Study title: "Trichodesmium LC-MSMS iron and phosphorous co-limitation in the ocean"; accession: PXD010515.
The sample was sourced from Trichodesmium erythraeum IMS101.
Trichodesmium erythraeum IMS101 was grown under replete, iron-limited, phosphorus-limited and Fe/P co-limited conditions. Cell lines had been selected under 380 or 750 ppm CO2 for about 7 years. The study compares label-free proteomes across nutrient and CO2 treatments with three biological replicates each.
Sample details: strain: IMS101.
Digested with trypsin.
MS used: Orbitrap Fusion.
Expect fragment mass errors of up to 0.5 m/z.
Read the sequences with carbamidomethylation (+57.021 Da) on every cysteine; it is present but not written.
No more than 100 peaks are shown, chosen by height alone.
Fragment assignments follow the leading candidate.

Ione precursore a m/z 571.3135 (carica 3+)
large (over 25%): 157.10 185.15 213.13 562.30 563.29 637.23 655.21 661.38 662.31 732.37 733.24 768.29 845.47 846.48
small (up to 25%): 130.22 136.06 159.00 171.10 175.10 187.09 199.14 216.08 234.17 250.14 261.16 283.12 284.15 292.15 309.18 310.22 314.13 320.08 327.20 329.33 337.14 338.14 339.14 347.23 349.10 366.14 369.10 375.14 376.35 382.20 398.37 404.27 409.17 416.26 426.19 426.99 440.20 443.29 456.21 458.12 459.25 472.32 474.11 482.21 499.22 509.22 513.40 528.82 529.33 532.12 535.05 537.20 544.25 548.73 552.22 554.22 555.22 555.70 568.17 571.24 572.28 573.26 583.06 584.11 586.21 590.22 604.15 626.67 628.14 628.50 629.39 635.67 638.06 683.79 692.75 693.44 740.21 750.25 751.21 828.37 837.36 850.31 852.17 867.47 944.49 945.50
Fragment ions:
234.17 y2 +SK
347.23 y3 +L
562.30 y5 +SQ
661.38 y6 +V
732.37 y7 +A
845.47 y8 +L
944.49 y9 +V
529.33 y10^2 +I
426.19 b3 +FYD
554.22 b4 +Q
655.21 b5 +T
768.29 b6 +I
867.47 b7 +V
216.08 y2-18
544.25 y5-18
537.20 b4-17
637.23 b5-18
283.12 a2
136.06 imm Y
563.29 y5 13C
638.06 b5-18 13C
662.31 y6 13C
733.24 y7 13C
846.48 y8 13C
945.50 y9 13C
Match: FYDQTIVLAVSQLSK, 99%
Elemental formula: C79H126N18O24
Matched intensity: 41%
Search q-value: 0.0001
From protein: NAD(P)H dehydrogenase, subunit NdhF3 family (Tery_3853, Q10XX9)
Organism: Trichodesmium erythraeum
Neutral mass: 1710.919 Da
Order taken from the database: F1-D3, S11-Q12, S14-K15